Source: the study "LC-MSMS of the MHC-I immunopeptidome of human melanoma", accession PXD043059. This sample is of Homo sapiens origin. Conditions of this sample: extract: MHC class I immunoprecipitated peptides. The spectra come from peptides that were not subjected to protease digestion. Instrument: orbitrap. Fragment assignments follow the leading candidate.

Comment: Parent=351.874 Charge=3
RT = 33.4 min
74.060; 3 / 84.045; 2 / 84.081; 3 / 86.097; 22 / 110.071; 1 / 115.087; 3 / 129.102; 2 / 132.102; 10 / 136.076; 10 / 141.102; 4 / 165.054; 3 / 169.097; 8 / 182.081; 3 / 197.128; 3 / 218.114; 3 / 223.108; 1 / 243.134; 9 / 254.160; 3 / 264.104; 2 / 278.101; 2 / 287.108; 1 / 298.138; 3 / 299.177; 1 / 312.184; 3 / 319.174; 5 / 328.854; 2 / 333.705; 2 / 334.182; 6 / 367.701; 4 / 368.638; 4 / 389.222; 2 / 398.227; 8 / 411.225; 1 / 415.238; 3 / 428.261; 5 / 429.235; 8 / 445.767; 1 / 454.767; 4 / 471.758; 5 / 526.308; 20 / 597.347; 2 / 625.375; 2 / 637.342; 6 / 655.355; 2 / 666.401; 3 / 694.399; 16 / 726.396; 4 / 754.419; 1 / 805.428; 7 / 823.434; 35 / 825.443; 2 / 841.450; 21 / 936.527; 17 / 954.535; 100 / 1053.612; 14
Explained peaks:
- imm(E-H2O), 84.045
- imm(K-NH3), 84.081
- imm(L/I), 86.097
- y1, 132.102
- internal-PA-CO, 141.102
- internal-PA, 169.097
- b2, 197.128
- y2-H2O, 243.134
- internal-PR, 254.160
- internal-PAE, 298.138
- y4-H2O, 411.225
- y4, 429.235
- internal-PRSGK, 526.308
- b6, 625.375
- y9-H2O, 936.527
- y9, 954.535
Candidate peptides:
1) VPRSGKPAEL - 0.90
PTMs: none
Formula: C46H80N14O14
Calculated mass: 1052.5978 Da
Bonds covered: 4 of 9
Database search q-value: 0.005
From protein: Transketolase (TKT, P29401)
Protein's organism: Homo sapiens
Residues the ladder does not order: R3-K6, P7-E9